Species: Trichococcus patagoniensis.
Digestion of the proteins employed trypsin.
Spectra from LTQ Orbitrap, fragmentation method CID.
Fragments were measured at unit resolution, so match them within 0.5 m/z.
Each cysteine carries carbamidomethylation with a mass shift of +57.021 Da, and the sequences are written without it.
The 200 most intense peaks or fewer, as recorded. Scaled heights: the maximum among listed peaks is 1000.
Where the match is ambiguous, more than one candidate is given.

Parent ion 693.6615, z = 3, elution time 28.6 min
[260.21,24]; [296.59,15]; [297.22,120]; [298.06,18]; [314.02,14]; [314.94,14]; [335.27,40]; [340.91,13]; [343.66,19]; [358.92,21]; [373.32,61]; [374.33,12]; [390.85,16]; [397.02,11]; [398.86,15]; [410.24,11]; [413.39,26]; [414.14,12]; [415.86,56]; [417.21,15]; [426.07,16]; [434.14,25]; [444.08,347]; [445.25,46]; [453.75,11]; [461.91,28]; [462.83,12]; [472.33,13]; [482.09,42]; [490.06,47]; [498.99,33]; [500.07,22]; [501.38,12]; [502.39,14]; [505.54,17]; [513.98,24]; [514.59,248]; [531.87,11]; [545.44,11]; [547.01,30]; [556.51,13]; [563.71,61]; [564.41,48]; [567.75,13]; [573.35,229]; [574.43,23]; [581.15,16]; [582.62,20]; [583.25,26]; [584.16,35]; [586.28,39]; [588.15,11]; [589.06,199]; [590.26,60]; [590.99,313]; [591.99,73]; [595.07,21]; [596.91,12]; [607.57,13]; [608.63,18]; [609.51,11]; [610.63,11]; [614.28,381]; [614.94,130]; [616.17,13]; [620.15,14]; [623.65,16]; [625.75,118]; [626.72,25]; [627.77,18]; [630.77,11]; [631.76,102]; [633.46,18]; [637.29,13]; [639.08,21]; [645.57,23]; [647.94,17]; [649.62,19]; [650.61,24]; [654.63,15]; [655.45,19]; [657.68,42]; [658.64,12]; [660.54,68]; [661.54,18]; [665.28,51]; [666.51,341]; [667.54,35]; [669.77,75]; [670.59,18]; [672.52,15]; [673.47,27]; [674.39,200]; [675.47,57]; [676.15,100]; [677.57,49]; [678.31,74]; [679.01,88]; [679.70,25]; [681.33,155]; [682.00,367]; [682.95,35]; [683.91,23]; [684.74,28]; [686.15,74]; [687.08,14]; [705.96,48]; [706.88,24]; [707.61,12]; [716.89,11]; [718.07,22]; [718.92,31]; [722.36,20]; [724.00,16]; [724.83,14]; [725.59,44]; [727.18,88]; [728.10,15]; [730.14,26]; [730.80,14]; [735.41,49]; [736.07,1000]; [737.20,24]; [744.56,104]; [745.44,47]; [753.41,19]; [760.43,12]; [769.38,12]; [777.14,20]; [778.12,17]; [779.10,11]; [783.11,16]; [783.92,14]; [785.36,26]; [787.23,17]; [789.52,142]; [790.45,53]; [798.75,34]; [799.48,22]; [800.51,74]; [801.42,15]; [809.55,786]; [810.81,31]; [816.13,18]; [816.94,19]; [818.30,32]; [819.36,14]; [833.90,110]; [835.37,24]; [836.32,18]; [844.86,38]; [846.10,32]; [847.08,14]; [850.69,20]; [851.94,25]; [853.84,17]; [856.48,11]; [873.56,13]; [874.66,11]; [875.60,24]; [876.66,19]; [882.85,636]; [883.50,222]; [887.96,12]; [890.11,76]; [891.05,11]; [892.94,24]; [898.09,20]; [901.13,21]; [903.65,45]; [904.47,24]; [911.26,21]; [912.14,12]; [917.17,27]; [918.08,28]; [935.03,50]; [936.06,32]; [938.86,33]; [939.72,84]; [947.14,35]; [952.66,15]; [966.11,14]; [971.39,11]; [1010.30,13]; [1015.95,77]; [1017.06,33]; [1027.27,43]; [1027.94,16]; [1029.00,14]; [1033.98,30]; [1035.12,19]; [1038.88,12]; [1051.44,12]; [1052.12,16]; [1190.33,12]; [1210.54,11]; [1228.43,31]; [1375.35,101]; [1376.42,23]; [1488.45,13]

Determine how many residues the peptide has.
18 residues in total.

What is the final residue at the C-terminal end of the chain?
The residue is arginine (R).

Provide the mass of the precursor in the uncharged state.
2077.963 Da = 3 × (m/z − 1.00728).

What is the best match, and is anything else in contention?
* EGQFM[+15.9949]DQTVHGFIEAPTR	high, 99%

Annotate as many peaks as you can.
373.32 [y3], 444.08 [y4], 573.35 [y5], 514.59 [y9++], 614.28 [y11++], 736.07 [y13++], 809.55 [y14++], 882.85 [y15++], 589.06 [y15+++], 947.14 [y16++], 631.76 [y16+++], 727.18 [y13-H2O++], 297.22 [b3-H2O], 374.33 [y3 M+1], 574.43 [y5 M+1]

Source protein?
Superfamily II DNA/RNA helicase (C8U37_11046, A0A2T5IJX8), residues 204 to 221.